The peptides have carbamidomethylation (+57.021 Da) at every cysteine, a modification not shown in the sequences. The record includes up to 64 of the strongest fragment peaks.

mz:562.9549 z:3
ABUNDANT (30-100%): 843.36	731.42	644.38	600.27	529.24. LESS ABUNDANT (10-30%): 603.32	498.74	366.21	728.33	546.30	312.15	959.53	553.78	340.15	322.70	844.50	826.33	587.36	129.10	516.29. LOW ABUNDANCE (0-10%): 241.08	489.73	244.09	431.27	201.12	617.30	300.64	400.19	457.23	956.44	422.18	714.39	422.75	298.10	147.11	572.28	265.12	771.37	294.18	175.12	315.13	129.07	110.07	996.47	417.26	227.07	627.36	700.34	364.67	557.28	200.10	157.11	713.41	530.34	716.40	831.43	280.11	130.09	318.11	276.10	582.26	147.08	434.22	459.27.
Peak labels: y1 = 147.11 | y3 = 431.27 | y4 = 530.34 | y5 = 587.36 | y5 2+ = 294.18 | y6 = 644.38 | y6 2+ = 322.70 | y7 = 731.42 | y7 2+ = 366.21 | y8 = 844.50 | y8 2+ = 422.75 | y9 = 959.53 | b3 = 400.19 | b4 = 529.24 | b4 2+ = 265.12 | b5 = 600.27 | b5 2+ = 300.64 | b6 = 728.33 | b6 2+ = 364.67 | b7 = 843.36 | b7 2+ = 422.18 | b8 = 956.44 | y1-H2O = 129.10 | y1-NH3 = 130.09 | y6-NH3 = 627.36 | y7-H2O = 713.41 | y7-NH3 = 714.39 | y13-NH3 2+ = 700.34 | b5-H2O = 582.26 | b7-NH3 = 826.33 | a5 = 572.28 | prec-NH3 3+ = 557.28 | internal-AQ = 200.10 | internal-LS = 201.12 | internal-NE = 244.09 | internal-AQD = 315.13
Possible identities:
#1 RNEEAQDLSGGVQRK, very high
Elemental formula: C67H115N25O26
Theoretical neutral mass: 1685.8445 Da
Precursor mass error: -1.0 ppm
Backbone bonds with an ion: 11 of 14
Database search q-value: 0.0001
Protein's organism: Bos taurus
Residues the ladder does not order: R1-E3, Q13-R14

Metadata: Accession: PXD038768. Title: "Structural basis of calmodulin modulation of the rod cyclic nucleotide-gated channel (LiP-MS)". The origin of the sample is Bos taurus. Proteins were subjected to digestion with trypsin. Recorded with HCD fragmentation (instrument: Orbitrap Exploris 480).